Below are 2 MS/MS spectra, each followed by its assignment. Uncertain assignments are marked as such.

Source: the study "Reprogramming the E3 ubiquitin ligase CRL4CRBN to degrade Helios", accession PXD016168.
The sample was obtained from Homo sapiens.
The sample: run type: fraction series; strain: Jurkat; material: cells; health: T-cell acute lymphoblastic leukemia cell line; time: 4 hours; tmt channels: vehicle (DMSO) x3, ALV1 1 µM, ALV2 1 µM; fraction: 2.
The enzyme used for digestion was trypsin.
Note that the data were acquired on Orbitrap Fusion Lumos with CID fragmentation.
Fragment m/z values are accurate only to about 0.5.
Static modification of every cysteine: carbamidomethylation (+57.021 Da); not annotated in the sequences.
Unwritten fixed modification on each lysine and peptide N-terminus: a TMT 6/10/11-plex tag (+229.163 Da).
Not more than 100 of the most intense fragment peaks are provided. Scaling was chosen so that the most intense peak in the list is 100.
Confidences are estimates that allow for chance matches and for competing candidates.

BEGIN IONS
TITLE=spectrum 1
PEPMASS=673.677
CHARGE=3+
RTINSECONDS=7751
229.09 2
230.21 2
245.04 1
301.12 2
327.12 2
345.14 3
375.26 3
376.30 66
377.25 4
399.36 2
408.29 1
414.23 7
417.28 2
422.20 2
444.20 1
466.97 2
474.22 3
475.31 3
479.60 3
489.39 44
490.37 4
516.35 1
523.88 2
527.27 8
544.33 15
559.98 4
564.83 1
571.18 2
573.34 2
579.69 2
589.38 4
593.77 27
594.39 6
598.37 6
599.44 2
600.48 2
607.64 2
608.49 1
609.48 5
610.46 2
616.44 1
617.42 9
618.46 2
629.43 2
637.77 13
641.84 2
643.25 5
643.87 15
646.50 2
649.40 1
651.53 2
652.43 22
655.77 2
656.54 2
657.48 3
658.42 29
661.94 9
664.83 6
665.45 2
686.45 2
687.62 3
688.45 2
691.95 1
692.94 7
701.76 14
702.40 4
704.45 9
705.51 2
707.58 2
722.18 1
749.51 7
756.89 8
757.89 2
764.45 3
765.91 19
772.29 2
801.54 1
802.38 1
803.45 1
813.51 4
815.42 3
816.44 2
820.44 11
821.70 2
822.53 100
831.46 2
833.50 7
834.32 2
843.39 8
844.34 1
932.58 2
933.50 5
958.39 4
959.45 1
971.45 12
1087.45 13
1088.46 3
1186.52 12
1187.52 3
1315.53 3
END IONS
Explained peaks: 376.30 is y(1)+; 489.39 is y(2)+; 617.42 is y(3)+; 704.45 is y(4)+; 833.50 is y(5)+; 932.58 is y(6)+; 772.29 is b(4)+; 843.39 is b(5)+; 958.39 is b(6)+; 1087.45 is b(7)+; 544.33 is b(7)++; 1186.52 is b(8)+; 593.77 is b(8)++; 1315.53 is b(9)+; 658.42 is b(9)++; 701.76 is b(10)++; 765.91 is b(11)++; 822.53 is b(12)++; 692.94 is b(10)-H2O++; 756.89 is b(11)-H2O++; 490.37 is y(2)+ isotope; 618.46 is y(3)+ isotope; 705.51 is y(4)+ isotope; 834.32 is y(5)+ isotope; 844.34 is b(5)+ isotope; 959.45 is b(6)+ isotope; 1088.46 is b(7)+ isotope; 1187.52 is b(8)+ isotope
Sequences that fit:
  M(ox)TMYADEVESQLK (leaning)
  MTM(ox)YADEVESQLK (doubtful)

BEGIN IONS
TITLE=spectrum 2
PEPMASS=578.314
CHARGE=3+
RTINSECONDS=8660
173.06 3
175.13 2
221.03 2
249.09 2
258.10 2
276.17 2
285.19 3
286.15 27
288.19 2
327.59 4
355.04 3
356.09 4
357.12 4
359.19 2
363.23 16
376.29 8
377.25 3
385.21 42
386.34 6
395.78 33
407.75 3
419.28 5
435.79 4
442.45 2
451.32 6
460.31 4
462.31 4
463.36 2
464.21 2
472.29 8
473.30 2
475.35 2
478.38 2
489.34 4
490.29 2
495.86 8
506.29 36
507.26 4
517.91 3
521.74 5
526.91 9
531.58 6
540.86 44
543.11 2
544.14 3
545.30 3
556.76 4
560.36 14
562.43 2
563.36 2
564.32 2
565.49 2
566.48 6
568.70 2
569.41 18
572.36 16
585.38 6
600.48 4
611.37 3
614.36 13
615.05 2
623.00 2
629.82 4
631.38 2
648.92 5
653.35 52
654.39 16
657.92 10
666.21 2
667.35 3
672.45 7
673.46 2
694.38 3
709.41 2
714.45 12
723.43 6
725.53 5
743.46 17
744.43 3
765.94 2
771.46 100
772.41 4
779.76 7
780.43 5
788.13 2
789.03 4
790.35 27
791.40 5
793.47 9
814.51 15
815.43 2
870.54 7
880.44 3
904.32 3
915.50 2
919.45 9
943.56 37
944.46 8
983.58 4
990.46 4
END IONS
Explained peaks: 175.13 is y(1)+; 419.28 is y(3)+; 506.29 is y(4)+; 653.35 is y(5)+; 790.35 is y(6)+; 395.78 is y(6)++; 919.45 is y(7)+; 460.31 is y(7)++; 990.46 is y(8)+; 495.86 is y(8)++; 359.19 is b(1)+; 585.38 is b(3)+; 672.45 is b(4)+; 743.46 is b(5)+; 814.51 is b(6)+; 943.56 is b(7)+; 540.86 is b(8)++; 614.36 is b(9)++; 657.92 is b(10)++; 723.43 is b(11)++; 714.45 is b(11)-H2O++; 572.36 is precursor-H2O+++; 507.26 is y(4)+ isotope; 673.46 is b(4)+ isotope; 744.43 is b(5)+ isotope; 791.40 is y(6)+ isotope; 815.43 is b(6)+ isotope; 944.46 is b(7)+ isotope
Sequences that fit:
  EILSAAEHFSMIR (leaning)
  EIISAAEHFSMIR (doubtful)